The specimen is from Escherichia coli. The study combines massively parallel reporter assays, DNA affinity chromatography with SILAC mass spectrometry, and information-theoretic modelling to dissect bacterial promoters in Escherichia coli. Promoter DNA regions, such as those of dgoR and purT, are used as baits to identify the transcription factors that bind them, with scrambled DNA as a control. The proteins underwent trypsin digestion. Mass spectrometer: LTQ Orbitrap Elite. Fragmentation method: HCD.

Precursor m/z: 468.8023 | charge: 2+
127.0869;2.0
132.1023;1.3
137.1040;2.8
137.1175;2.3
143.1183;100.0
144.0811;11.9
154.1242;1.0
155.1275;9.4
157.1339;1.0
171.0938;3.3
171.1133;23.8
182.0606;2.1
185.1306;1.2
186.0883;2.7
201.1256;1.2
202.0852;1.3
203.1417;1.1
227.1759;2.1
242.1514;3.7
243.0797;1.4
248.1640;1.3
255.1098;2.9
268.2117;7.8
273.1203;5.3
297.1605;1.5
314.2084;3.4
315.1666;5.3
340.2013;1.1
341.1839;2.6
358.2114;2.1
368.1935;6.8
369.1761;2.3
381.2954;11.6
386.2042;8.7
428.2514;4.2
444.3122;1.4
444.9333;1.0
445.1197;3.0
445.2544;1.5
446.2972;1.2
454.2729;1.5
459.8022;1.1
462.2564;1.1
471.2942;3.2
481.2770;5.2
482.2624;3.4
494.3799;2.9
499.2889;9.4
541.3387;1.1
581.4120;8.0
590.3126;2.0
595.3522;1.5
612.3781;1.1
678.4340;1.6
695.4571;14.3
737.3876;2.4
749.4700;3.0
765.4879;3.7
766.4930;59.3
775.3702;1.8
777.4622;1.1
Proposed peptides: {"GIANSILIK[Label:13C(6)15N(2)]": "secure"}
PTMs: a heavy SILAC label on K9
Formula: C36[13C]6H77N9[15N]2O12
Calculated mass: 935.5895 Da
Cleavages seen: 7 of 8
Species: Escherichia coli
Measured neutral mass: 935.590 Da
What each peak is: 137.1175: y1-H2O+ | 143.1183: a2+ | 155.1275: y1+ | 157.1339: int(IA-CO) | 171.1133: b2+ | 185.1306: int(IA) | 186.0883: int(AN) | 201.1256: int(SI) | 202.0852: int(NS) | 227.1759: int(IL) | 242.1514: b3+ | 255.1098: int(ANS-H2O) | 268.2117: y2+ | 273.1203: int(ANS) | 297.1605: int(NSI-H2O) | 314.2084: int(SIL) | 315.1666: int(NSI) | 381.2954: y3+ | 386.2042: int(IANS) | 428.2514: int(NSIL) | 459.8022: precursor-H2O++ | 494.3799: y4+ | 581.4120: y5+ | 678.4340: y6-NH3+ | 695.4571: y6+ | 749.4700: y7-NH3+ | 766.4930: y7+